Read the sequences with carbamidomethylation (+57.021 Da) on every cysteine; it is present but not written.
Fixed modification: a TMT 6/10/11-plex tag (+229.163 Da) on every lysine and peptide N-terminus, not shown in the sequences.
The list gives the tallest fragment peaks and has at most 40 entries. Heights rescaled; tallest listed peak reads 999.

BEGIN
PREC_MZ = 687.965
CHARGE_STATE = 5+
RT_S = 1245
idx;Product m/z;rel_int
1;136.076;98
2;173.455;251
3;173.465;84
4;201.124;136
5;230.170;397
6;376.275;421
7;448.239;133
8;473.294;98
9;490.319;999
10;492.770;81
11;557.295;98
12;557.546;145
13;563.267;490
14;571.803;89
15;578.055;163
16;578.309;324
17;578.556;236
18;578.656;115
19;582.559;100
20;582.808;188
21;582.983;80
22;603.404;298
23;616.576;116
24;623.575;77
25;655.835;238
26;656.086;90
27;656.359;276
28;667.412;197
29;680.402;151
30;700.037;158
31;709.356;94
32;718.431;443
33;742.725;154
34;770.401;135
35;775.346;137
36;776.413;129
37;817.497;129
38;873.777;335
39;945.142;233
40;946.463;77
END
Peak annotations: y1 at 376.275, y2 at 490.319, y3 at 603.404, y4 at 718.431, y5 at 817.497, b1 at 448.239, b2 at 563.267, b4 at 775.346, b11(3+) at 656.359, b12(3+) at 700.037, b13(3+) at 742.725, b14(3+) at 776.413, b16(3+) at 873.777, b18(3+) at 945.142, y2-NH3 at 473.294, imm. Y at 136.076, whole tag at 230.170
Candidate: W(diox)DPDKAGDKPHMQTYEVDLNK
How sure: probable
Could also be: none found
Formula: C141[13C]16H243N33[15N]4O46S
Theoretical neutral mass: 3434.7952 Da
Matched intensity: 60%
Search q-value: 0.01
Neutral mass: 3434.789 Da
Order not shown by the fragments: P3-D4, K5-H11, Y15-E16

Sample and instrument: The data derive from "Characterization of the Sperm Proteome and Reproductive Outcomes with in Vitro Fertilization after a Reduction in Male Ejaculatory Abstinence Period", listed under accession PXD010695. The sample was taken from Homo sapiens. The sample: material: sperm from semen; clinical group: normal. Digestion was done with trypsin. Measured on Orbitrap Fusion (HCD).